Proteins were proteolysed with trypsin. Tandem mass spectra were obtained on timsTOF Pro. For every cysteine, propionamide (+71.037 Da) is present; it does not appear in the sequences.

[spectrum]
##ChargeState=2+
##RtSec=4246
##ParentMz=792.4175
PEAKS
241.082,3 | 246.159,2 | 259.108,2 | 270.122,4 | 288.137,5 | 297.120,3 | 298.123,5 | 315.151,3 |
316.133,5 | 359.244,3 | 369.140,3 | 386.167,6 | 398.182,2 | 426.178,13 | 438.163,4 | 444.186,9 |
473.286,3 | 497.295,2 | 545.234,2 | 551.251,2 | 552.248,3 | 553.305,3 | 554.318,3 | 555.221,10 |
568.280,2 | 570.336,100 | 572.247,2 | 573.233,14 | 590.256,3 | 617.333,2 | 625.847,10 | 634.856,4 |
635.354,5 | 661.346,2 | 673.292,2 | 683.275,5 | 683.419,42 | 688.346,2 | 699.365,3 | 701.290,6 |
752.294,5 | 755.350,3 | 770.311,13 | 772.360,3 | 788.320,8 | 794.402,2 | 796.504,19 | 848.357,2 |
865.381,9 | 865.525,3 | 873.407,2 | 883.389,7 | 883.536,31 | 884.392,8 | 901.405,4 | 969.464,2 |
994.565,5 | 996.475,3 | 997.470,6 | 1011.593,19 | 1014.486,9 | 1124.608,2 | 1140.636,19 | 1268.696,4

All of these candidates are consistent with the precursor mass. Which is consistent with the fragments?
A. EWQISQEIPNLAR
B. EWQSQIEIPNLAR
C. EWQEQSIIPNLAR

C, that is, EWQEQSIIPNLAR. Tally of matched b and y ions: 13 for A, 13 for B and 18 for C.

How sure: secure
Fragment annotation:
570.34 → y5
683.42 → y6
883.54 → y8
796.50 → y7
1011.59 → y9
1140.64 → y10
573.23 → b4
426.18 → b3-18
770.31 → b6-18
625.85 → y11-18(2+)
555.22 → b4-18
444.19 → b3
1014.49 → b8
788.32 → b6
884.39 → b7-18 iso1
883.39 → b7-18
386.17 → internal QEQ
997.47 → b8-17
701.29 → b5
316.13 → b2
635.35 → y11(2+) iso1
298.12 → b2-18
994.57 → y9-17
288.14 → a2
683.28 → b5-18
1268.70 → y11
901.41 → b7
634.86 → y11(2+)
473.29 → y4
359.24 → y3
865.53 → y8-18
553.31 → y5-17
996.48 → b8-18
572.25 → internal WQEQ
673.29 → a5
497.30 → y9-18(2+)
246.16 → y2
873.41 → a7
545.23 → a4